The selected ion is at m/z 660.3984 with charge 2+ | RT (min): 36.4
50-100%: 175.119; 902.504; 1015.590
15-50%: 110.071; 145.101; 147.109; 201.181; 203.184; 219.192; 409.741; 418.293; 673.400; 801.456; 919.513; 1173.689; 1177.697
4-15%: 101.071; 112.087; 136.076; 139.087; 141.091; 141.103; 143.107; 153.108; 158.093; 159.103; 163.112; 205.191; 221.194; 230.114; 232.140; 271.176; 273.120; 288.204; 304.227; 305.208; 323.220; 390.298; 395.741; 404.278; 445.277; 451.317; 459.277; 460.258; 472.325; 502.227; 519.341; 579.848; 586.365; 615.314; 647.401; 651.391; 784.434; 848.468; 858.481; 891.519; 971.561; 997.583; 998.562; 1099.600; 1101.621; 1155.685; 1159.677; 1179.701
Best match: (+304.21)-LTQSNAILR - 0.99
Modifications: an iTRAQ 8-plex tag on the N-terminus
Mass error: -4.0 ppm
Share of listed intensity explained: 50%
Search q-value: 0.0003
Precursor neutral mass: 1318.782 Da
Order not fixed by the main ion series: none
Annotated peaks: Imm-Q at 101.07 | Imm-R-NH3 at 112.09 | y1-NH3 at 158.09 | y1 at 175.12 | int(TQ) at 230.11 | y2-NH3 at 271.18 | int(SNA) at 273.12 | y2 at 288.20 | a1 at 390.30 | b1 at 418.29 | y4 at 472.33 | b2 at 519.34 | y5 at 586.37 | b3 at 647.40 | prec-H2O(2+) at 651.39 | y6 at 673.40 | y7-NH3 at 784.43 | y7 at 801.46 | b5 at 848.47 | a6 at 891.52 | y8 at 902.50 | b6 at 919.51 | b7-NH3 at 1015.59

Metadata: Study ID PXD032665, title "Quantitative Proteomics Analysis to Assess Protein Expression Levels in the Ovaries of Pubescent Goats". Biological source: Capra hircus. Experimental condition: strain: Anhui white goat; material: ovary; itraq mix: prepubertal and pubertal ovaries. Protease: trypsin. Measured on Q Exactive HF.